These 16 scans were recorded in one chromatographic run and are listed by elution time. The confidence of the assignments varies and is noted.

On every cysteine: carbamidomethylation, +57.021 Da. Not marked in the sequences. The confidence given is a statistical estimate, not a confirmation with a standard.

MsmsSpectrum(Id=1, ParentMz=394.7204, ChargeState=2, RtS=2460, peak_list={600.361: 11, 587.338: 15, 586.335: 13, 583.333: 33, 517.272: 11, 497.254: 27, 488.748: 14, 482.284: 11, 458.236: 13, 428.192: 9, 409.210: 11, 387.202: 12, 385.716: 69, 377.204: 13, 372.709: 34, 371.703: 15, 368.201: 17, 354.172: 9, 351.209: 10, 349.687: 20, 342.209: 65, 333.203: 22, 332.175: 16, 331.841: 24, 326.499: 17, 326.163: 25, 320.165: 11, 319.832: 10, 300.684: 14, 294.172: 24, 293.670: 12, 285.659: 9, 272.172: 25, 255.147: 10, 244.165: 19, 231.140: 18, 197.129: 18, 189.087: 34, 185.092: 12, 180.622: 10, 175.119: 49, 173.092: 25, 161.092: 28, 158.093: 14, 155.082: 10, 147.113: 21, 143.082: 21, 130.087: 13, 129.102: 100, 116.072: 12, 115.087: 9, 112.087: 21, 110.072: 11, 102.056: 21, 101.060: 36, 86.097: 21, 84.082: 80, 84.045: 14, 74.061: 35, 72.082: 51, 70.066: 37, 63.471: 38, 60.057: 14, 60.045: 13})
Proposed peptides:
#1 STTARPR (confidence 0.45)
Fragment ions:
a(1)	60.05
immonium P	70.07
immonium T	74.06
immonium R-NH3	112.09
y(1)-NH3	158.09
a(2)	161.09
y(1)	175.12
b(2)	189.09
y(2)-NH3	255.15
y(2)	272.17
y(5)²⁺	300.68
y(6)²⁺	351.21
precursor-H2O²⁺	385.72
y(4)-NH3	482.28
b(5)	517.27
y(5)-NH3	583.33
y(5)	600.36

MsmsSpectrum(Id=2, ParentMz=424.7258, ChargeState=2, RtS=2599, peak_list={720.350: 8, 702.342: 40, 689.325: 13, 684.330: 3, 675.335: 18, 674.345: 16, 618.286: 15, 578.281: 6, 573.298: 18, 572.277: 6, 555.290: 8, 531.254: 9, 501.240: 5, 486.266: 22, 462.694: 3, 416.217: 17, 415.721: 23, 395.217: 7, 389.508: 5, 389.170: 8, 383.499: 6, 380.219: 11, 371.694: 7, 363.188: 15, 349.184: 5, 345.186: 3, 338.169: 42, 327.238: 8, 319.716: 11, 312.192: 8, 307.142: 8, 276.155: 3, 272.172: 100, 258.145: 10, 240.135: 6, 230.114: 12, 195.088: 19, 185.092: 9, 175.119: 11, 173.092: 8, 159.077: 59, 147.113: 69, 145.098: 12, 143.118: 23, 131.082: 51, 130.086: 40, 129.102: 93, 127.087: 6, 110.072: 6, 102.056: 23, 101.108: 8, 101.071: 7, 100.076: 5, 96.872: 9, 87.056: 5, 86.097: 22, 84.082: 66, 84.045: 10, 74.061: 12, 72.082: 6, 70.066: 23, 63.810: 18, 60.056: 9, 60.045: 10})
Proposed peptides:
#1 RLSESEK (confidence 0.40)
Fragment ions:
immonium S	60.05
immonium E-H2O	84.05
immonium K-NH3	84.08
immonium L/I	86.10
immonium K	101.11
immonium E	102.06
y(1)-H2O	129.10
y(1)-NH3	130.09
y(1)	147.11
y(2)-H2O	258.15
y(2)	276.16
y(3)	363.19
precursor-H2O²⁺	415.72
precursor-NH3²⁺	416.22
b(4)	486.27
b(5)-H2O	555.29
b(5)	573.30
a(6)	674.35
b(6)-H2O	684.33
b(6)	702.34

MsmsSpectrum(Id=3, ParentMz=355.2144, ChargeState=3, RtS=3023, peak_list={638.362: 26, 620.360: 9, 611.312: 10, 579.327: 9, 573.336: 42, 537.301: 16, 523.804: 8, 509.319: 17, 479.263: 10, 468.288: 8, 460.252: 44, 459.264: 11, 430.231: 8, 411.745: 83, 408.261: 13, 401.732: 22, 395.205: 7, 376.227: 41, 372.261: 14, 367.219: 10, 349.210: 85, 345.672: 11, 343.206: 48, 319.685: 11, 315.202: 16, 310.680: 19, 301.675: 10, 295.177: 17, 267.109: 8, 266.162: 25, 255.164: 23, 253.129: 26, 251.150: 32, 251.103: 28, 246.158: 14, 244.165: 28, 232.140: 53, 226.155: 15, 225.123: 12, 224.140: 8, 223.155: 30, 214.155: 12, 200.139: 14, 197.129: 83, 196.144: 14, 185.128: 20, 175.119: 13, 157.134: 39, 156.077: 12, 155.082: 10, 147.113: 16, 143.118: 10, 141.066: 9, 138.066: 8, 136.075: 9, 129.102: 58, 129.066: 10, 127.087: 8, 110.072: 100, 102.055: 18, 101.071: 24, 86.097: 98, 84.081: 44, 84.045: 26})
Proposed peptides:
#1 QLALEHKPK (confidence 0.99)
Fragment ions:
immonium E-H2O	84.05
immonium K-NH3	84.08
immonium L/I	86.10
a(1)	101.07
immonium E	102.06
immonium H	110.07
y(1)-H2O	129.10
y(1)	147.11
int. LA-CO	157.13
int. LA	185.13
a(2)	214.16
b(2)-H2O	224.14
b(2)-NH3	225.12
y(2)-H2O	226.16
y(2)	244.17
y(4)²⁺	255.16
int. HK	266.16
int. EH	267.11
b(3)-H2O	295.18
y(5)-H2O²⁺	310.68
y(5)²⁺	319.69
precursor-H2O³⁺	349.21
y(6)-H2O²⁺	367.22
y(3)	372.26
y(6)²⁺	376.23
int. EHK	395.21
b(7)-H2O²⁺	401.73
b(4)-H2O	408.26
y(7)²⁺	411.75
b(8)²⁺	459.26
y(8)²⁺	468.29
y(4)	509.32
b(5)-H2O	537.30
y(5)	638.36

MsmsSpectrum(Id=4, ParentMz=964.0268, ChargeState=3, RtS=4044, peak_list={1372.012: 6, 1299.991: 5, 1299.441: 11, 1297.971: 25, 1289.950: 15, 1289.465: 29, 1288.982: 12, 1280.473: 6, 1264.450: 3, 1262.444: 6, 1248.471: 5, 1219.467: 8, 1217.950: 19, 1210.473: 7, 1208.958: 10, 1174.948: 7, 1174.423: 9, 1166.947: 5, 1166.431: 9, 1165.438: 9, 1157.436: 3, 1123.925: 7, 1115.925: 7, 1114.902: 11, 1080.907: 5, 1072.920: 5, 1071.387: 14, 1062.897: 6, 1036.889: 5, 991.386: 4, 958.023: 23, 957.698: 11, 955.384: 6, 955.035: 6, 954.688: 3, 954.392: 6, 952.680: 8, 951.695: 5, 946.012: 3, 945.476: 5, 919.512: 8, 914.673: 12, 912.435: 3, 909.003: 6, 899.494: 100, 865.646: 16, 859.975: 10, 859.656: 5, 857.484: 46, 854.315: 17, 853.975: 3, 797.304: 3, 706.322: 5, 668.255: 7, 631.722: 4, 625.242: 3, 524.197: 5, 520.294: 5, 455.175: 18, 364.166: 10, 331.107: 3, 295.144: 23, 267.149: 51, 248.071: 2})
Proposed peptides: no confident match

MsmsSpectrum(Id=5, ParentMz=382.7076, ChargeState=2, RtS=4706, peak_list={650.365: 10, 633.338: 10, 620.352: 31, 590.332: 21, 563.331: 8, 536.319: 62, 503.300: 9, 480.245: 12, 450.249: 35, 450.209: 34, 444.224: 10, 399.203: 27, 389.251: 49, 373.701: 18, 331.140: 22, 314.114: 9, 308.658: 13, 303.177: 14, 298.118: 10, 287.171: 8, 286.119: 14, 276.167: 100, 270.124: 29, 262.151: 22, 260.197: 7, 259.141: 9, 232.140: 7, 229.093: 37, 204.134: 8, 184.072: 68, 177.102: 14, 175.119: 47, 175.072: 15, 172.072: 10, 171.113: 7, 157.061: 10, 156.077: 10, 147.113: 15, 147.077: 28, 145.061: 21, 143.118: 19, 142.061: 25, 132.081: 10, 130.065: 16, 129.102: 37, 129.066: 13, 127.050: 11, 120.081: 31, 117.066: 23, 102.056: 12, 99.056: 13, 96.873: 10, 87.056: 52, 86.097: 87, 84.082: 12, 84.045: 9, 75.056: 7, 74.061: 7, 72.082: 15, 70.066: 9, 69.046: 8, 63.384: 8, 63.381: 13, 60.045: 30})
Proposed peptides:
#1 NGFVATR (confidence 0.60)
Fragment ions:
immonium V	72.08
immonium T	74.06
a(1)	87.06
immonium F	120.08
b(2)	172.07
y(1)	175.12
y(2)-NH3	259.14
y(2)	276.17
precursor-H2O²⁺	373.70
y(6)-NH3	633.34
y(6)	650.37

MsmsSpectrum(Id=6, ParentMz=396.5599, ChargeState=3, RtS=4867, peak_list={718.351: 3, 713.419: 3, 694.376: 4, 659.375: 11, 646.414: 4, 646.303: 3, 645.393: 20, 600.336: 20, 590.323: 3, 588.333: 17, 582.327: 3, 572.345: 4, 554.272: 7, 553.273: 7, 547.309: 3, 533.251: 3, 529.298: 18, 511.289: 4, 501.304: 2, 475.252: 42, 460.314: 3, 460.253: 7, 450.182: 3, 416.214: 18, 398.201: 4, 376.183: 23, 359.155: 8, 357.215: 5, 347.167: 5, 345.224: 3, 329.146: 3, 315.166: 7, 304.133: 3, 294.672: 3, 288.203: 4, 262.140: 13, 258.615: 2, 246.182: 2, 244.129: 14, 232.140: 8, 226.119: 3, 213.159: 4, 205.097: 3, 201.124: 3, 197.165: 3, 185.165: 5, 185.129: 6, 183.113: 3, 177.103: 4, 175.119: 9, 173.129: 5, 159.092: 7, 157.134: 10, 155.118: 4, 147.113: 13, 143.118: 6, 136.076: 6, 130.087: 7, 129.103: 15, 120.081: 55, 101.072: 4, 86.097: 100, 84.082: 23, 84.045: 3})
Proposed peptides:
#1 LGSTIGAIAQEK (confidence 0.80)
#2 LGSTGIAIAQEK (confidence 0.10)
The peaks leave doubt about the order of one residue pair.
Fragment ions (best match):
immonium E-H2O	84.05
immonium K-NH3	84.08
immonium L/I	86.10
immonium Q	101.07
y(1)-H2O	129.10
y(1)-NH3	130.09
a(2)	143.12
y(1)	147.11
y(5)²⁺	294.67
int. AQE	329.15
y(4)	475.25
a(6)	501.30
b(6)-H2O	511.29
b(6)	529.30
a(7)	572.35
b(7)-H2O	582.33
y(5)	588.33
b(7)	600.34
y(6)	659.38
b(8)	713.42

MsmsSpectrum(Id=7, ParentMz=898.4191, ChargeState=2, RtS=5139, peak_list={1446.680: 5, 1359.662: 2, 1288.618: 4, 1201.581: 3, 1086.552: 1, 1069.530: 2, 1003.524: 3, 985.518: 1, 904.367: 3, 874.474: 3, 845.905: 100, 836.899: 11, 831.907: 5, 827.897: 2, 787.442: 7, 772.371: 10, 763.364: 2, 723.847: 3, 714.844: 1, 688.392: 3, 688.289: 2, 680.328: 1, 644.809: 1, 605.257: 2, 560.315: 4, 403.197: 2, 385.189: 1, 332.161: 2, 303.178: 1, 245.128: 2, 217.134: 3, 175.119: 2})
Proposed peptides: unknown

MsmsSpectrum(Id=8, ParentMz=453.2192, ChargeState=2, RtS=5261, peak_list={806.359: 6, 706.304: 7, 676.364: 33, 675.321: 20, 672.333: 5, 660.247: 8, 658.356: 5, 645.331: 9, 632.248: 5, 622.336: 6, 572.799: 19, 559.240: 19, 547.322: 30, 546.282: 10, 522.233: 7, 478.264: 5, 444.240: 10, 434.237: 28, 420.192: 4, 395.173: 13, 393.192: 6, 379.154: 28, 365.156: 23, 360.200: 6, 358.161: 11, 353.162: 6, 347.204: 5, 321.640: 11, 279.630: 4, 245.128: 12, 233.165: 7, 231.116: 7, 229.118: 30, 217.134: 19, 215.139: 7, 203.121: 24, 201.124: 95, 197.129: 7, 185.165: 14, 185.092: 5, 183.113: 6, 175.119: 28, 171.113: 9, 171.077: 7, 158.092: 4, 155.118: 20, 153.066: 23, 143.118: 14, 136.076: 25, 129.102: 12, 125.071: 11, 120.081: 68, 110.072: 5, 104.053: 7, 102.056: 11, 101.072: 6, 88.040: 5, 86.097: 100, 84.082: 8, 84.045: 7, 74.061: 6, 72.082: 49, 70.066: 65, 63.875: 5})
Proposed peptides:
#1 VMEWGQR (confidence 0.98)
Fragment ions:
immonium V	72.08
immonium E-H2O	84.05
immonium Q	101.07
immonium E	102.06
immonium M	104.05
y(1)-NH3	158.09
y(1)	175.12
a(2)	203.12
b(2)	231.12
y(3)	360.20
y(6)-NH3²⁺	395.17
y(4)	546.28
y(5)	675.32
y(6)	806.36

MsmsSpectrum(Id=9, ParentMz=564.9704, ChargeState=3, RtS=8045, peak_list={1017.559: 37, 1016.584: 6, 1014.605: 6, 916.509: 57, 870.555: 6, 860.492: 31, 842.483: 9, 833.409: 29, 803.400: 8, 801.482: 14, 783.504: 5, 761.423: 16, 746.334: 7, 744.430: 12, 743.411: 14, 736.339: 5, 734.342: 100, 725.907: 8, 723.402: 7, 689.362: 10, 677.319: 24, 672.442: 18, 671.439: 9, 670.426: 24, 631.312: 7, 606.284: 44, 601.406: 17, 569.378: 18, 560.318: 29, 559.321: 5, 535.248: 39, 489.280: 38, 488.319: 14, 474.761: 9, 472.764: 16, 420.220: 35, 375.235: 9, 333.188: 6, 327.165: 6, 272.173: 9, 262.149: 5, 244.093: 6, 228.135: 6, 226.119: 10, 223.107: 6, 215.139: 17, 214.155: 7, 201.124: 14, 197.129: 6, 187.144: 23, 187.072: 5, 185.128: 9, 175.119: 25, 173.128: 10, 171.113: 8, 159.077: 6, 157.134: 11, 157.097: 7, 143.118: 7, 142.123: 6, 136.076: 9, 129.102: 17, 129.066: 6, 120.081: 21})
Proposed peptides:
#1 MKSVITTVVGAADSASR (confidence 0.99)
Fragment ions:
y(1)	175.12
int. VGA	228.14
y(2)	262.15
y(3)	333.19
y(4)	420.22
y(5)	535.25
b(5)	559.32
y(6)	606.28
y(7)	677.32
y(8)	734.34
b(7)-H2O	743.41
b(7)	761.42
y(9)	833.41
b(8)-H2O	842.48
b(8)	860.49
b(10)	1016.58
Apparently also in the isolation window: ITDEALLTVR/2 at m/z 565.82, with b(2) 215.14, y(3) 375.24, y(4) 488.32, y(5) 601.41, y(6) 672.44, y(7) 801.48, y(8) 916.51, y(9) 1017.56

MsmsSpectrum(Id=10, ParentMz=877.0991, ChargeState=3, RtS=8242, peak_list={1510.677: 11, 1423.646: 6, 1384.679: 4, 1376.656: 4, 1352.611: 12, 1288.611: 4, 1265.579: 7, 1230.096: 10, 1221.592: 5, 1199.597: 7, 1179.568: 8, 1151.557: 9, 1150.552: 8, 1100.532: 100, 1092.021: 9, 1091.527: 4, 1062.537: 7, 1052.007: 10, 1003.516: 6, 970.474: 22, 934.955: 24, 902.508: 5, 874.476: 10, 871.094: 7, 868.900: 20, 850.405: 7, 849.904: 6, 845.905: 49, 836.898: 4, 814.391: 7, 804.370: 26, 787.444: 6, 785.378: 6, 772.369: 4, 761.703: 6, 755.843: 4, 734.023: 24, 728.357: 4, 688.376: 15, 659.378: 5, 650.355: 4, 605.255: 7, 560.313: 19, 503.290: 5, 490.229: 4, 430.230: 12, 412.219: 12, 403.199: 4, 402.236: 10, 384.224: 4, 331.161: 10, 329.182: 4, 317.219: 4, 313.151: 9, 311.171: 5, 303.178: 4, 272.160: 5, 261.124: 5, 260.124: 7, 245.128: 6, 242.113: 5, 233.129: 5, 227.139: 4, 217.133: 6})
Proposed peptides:
#1 AVTGTPYAGLENAGQHCGTSAVQAIR (confidence 0.99)
Fragment ions:
int. PY-CO	233.13
int. TGT-H2O	242.11
int. TGT	260.12
int. PY	261.12
b(3)	272.16
b(4)-H2O	311.17
b(4)	329.18
a(5)	402.24
b(5)-H2O	412.22
b(5)	430.23
y(14)²⁺	728.36
y(15)²⁺	785.38
y(16)²⁺	849.90
y(16)²⁺ M+1	850.41
precursor-H2O³⁺	871.09
y(9)	902.51
y(18)²⁺	934.96
y(19)²⁺	970.47
y(20)²⁺	1052.01
y(10)	1062.54
y(21)-H2O²⁺	1091.53
y(21)-NH3²⁺	1092.02
y(21)²⁺	1100.53
y(23)²⁺	1179.57
y(11)	1199.60
y(24)²⁺	1230.10
y(13)	1384.68
Apparently also in the isolation window: FPSASDM(+15.99)ESVQGSIQR/2 at m/z 877.90, with b(2) 245.13, y(2) 303.18, b(4) 403.20, b(5) 490.23, y(4) 503.29, y(5) 560.31, b(6) 605.26, y(6) 688.38, y(7) 787.44, y(8) 874.48, y(9) 1003.52, y(10) 1150.55, y(11) 1265.58, y(12) 1352.61, y(13) 1423.65, y(14) 1510.68

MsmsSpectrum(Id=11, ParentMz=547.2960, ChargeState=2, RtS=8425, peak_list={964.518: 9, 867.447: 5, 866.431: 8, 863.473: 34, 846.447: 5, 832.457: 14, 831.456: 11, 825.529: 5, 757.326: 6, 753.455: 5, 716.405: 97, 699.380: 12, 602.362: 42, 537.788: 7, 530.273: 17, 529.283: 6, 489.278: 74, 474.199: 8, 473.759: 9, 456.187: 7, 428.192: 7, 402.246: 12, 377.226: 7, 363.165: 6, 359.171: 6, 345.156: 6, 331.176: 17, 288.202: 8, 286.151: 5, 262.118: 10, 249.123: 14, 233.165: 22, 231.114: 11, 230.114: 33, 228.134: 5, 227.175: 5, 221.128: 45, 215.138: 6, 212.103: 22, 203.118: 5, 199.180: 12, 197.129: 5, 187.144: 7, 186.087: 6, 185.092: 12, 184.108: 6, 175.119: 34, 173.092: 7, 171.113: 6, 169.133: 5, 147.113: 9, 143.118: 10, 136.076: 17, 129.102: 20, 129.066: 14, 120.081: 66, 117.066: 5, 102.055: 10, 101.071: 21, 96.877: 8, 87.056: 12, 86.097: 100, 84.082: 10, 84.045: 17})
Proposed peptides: no peptide assigned
A peptide near this m/z would explain some peaks: GATFNLSNLR/2 at m/z 546.79, with b(2) 129.07, y(1) 175.12, b(3) 230.11, y(2) 288.20, y(3) 402.25, y(4) 489.28, y(5) 602.36, y(6) 716.41, y(7) 863.47, y(8) 964.52

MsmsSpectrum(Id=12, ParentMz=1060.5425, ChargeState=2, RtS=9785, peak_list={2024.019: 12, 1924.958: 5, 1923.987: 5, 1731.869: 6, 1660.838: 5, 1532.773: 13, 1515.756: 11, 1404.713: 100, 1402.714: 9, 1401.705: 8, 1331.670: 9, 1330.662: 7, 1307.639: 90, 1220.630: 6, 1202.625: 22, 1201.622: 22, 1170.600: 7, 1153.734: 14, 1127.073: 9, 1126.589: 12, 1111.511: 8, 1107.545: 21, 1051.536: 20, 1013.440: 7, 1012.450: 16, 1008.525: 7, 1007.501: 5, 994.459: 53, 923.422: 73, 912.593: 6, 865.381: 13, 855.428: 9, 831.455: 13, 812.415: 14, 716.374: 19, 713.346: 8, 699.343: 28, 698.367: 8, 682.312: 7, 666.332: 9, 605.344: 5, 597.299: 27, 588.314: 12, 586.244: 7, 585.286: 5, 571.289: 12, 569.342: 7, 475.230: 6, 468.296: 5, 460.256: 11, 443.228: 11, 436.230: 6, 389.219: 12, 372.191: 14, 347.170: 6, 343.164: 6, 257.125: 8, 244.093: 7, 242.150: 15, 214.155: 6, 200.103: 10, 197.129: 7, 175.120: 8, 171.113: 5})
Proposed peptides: no reliable match

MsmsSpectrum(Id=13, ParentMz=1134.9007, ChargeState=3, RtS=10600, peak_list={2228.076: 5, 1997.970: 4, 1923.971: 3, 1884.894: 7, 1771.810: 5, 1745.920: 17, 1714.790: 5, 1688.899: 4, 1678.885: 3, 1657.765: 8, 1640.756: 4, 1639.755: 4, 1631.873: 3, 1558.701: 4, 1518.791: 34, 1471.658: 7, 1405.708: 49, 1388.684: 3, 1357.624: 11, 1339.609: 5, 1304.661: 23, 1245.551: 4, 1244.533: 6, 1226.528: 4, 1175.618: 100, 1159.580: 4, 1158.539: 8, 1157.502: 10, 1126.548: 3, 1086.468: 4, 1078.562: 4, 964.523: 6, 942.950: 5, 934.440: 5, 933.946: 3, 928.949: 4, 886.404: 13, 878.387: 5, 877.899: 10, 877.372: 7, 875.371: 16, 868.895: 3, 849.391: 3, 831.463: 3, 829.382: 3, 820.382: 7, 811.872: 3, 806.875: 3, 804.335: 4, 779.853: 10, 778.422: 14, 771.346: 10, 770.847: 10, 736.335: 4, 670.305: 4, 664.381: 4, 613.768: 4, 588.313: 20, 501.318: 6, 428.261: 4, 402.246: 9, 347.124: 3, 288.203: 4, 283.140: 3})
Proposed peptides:
#1 AAEYMTHAPNASINSVGGIITEPNSVNYVNLR (confidence 0.99)
Fragment ions:
int. APN	283.14
y(2)	288.20
y(3)	402.25
y(4)	501.32
y(10)²⁺	588.31
b(12)-H2O²⁺	613.77
y(5)	664.38
b(13)-H2O²⁺	670.31
b(14)²⁺	736.34
b(15)-H2O²⁺	770.85
b(15)-NH3²⁺	771.35
y(6)	778.42
b(15)²⁺	779.85
b(7)	804.34
b(16)-H2O²⁺	820.38
b(16)²⁺	829.38
b(17)-NH3²⁺	849.39
b(8)	875.37
b(18)-NH3²⁺	877.90
b(18)²⁺	886.40
b(19)-H2O²⁺	933.95
b(19)-NH3²⁺	934.44
b(19)²⁺	942.95
y(8)	964.52
y(9)	1078.56
b(10)	1086.47
b(11)	1157.50
y(10)	1175.62
b(12)-H2O	1226.53
b(12)	1244.53
y(11)	1304.66
b(13)-H2O	1339.61
b(13)	1357.62
y(12)-NH3	1388.68
y(12)	1405.71
b(14)	1471.66
y(13)	1518.79
b(15)	1558.70
y(14)	1631.87
b(16)-H2O	1639.76
b(16)-H2O M+1	1640.76
b(16)	1657.77
y(15)	1688.90
b(17)	1714.79
y(16)	1745.92
b(18)	1771.81
b(19)	1884.89
b(20)	1997.97
b(22)	2228.08

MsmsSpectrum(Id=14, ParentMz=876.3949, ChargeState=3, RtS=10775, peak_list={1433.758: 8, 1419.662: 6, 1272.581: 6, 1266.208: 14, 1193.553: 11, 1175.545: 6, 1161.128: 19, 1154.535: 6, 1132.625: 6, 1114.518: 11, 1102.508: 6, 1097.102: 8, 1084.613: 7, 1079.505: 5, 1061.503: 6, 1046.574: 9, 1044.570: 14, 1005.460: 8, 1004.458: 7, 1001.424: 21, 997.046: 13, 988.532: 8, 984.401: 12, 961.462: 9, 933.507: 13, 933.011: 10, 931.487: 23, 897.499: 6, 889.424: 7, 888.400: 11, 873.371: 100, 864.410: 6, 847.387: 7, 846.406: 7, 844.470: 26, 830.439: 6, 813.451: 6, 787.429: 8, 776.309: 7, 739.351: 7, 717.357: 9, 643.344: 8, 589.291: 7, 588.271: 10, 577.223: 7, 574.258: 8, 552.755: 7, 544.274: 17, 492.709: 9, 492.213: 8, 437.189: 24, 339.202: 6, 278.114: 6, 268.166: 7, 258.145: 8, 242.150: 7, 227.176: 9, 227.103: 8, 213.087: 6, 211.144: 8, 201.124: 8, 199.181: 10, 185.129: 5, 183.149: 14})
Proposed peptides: none found

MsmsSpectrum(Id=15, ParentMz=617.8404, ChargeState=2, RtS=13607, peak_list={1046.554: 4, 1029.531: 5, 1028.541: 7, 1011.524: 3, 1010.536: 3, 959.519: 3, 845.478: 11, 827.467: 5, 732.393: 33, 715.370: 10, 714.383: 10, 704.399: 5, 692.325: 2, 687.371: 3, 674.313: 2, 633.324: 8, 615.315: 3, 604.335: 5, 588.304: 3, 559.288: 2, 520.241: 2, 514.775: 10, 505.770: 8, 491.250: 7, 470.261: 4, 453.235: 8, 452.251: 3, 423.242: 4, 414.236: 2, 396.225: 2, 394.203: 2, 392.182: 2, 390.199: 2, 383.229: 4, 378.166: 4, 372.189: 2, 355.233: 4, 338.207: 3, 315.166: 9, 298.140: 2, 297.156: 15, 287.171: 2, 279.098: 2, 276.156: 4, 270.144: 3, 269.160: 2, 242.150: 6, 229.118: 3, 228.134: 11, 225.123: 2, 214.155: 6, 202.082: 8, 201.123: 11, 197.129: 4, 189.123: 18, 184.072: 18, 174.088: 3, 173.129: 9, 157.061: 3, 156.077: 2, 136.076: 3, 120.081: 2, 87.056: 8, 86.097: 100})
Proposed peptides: unassigned

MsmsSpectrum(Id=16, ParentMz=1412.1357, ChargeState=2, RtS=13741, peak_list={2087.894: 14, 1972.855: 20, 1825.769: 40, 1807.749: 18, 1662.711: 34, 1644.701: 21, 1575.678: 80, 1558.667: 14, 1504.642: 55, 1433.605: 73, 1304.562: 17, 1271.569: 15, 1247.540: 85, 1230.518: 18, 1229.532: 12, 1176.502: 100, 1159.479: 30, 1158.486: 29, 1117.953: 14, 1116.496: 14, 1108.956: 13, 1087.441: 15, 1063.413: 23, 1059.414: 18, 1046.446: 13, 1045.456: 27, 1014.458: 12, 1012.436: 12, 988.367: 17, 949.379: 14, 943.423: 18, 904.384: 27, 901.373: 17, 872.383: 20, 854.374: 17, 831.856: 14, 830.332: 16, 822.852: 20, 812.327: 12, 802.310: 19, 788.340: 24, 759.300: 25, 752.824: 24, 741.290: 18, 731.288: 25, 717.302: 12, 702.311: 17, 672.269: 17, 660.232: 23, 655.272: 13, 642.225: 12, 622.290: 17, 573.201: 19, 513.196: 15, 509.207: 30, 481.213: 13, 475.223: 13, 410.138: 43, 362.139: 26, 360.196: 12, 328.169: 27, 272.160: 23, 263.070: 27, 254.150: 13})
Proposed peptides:
#1 PMVTTGDCSNIAGEAASYFDM(+15.99)VISAIS (confidence 0.45)
#2 MPVTTGDCSNIAGEAASYFDM(+15.99)VISAIS (confidence 0.30)
The peaks leave doubt about the order of one residue pair.
Fragment ions (best match):
int. DM(+15.99)	263.07
y(3)-H2O	272.16
b(3)	328.17
int. M(+15.99)VI	360.20
int. DM(+15.99)V	362.14
int. FDM(+15.99)	410.14
int. DM(+15.99)VI	475.22
int. FDM(+15.99)V	509.21
int. SYFD	513.20
int. YFDM(+15.99)	573.20
b(7)	702.31
b(9)	949.38
b(10)	1063.41
b(11)-H2O	1158.49
b(11)-NH3	1159.48
b(11)	1176.50
b(12)-H2O	1229.53
b(12)-NH3	1230.52
b(12)	1247.54
b(13)	1304.56
b(14)	1433.61
b(15)	1504.64
b(16)	1575.68
b(17)-H2O	1644.70
b(17)	1662.71
b(18)-H2O	1807.75
b(18)	1825.77
b(19)	1972.86

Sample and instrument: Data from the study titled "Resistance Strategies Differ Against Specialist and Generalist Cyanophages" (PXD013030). The peptides result from digestion with trypsin. Instrument and fragmentation method: Q Exactive, HCD.